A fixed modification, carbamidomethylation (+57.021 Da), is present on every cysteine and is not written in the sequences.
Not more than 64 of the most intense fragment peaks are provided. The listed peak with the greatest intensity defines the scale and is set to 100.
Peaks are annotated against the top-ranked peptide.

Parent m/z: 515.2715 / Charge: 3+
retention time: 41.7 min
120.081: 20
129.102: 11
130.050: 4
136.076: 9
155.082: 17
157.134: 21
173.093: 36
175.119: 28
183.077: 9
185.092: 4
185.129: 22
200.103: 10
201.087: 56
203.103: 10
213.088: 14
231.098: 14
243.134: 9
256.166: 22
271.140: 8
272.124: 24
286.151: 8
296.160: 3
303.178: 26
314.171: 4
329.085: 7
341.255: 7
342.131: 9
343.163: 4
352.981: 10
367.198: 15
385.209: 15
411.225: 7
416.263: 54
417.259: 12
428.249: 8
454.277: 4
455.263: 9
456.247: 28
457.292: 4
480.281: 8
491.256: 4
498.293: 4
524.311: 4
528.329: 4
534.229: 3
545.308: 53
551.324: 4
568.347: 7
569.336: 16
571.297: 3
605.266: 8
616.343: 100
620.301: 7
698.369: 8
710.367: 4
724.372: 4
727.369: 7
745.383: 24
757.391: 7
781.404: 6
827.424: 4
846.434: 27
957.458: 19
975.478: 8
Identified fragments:
175.119  y1
303.178  y2
416.263  y3
545.308  y4
616.343  y5
745.383  y6
846.434  y7
975.478  y8
201.087  b2
272.124  b3
385.209  b4
456.247  b5
569.336  b6
698.369  b7
286.151  y2-NH3
727.369  y6-H2O
957.458  y8-H2O
571.297  y10-H2O++
183.077  b2-H2O
367.198  b4-H2O
551.324  b6-H2O
781.404  b8-H2O
173.093  a2
428.249  a5
157.134  int. AL-CO
185.129  int. AL
203.103  int. ET-CO
213.088  int. ET-H2O
231.098  int. ET
243.134  int. IE
256.166  int. ALA
314.171  int. Q[+0.9840]AL
Possible identities:
  AQ[+0.9840]ALAIETEAELQR (confident, 99%)
PTMs: deamidation on Q2; Precursor mass error: +2.4 ppm; Bond coverage: 12 of 13; Source protein: Major vault protein (MVP, Q14764); Taxon: Homo sapiens; Order not shown by the fragments: A1-Q2

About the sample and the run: Derived from Homo sapiens. The sample was digested using trypsin. Fragmentation type: HCD.